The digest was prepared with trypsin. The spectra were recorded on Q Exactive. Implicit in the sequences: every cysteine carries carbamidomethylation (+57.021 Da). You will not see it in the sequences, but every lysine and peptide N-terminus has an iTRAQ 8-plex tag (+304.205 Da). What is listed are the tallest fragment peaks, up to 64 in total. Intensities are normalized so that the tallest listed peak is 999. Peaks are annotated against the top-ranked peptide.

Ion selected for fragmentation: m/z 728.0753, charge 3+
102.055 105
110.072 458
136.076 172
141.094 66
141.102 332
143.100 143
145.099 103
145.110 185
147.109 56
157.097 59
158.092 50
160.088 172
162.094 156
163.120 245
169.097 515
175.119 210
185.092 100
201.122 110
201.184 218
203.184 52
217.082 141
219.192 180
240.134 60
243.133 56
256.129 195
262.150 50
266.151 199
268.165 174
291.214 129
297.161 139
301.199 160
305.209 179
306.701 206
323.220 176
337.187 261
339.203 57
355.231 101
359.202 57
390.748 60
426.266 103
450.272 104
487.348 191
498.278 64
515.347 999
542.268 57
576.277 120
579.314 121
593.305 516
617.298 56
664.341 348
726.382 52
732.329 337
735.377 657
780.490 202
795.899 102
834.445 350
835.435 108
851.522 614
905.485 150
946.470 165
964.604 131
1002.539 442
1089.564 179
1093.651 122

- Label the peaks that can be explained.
  y1 +R = 175.119, y2 +S = 262.150, y5 +PAY = 593.305, y5(2+) = 297.161, y6 +A = 664.341, y7 +A = 735.377, y8 +V = 834.445, y9 +A = 905.485, y10 +P = 1002.539, y11 +S = 1089.564, b2 +PL = 515.347, b5 +PPA = 780.490, b6 +A = 851.522, b7 +I = 964.604, b8 +E = 1093.651, y1-NH3 = 158.092, y5-NH3 = 576.277, a2 = 487.348, PA-CO internal = 141.102, SP-CO internal = 157.097, PA internal = 169.097, SP internal = 185.092, ES internal = 217.082, PAA internal = 240.134, IE internal = 243.133, SPA internal = 256.129, PPA internal = 266.151, PAV internal = 268.165, PPAA internal = 337.187, PAVA internal = 339.203, PPAAI internal = 450.272, PPAAIE internal = 579.314, E immonium = 102.055, Y immonium = 136.076, whole tag = 305.209

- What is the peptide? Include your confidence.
  PLPPAAIESPAVAAPAYSR (confident)

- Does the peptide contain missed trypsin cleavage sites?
  Missed sites: 0.

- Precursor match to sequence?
  Expected m/z 728.0773; deviation -2.7 ppm.

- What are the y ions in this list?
  y1, y2, y5, y6, y7, y8, y9, y10 and y11.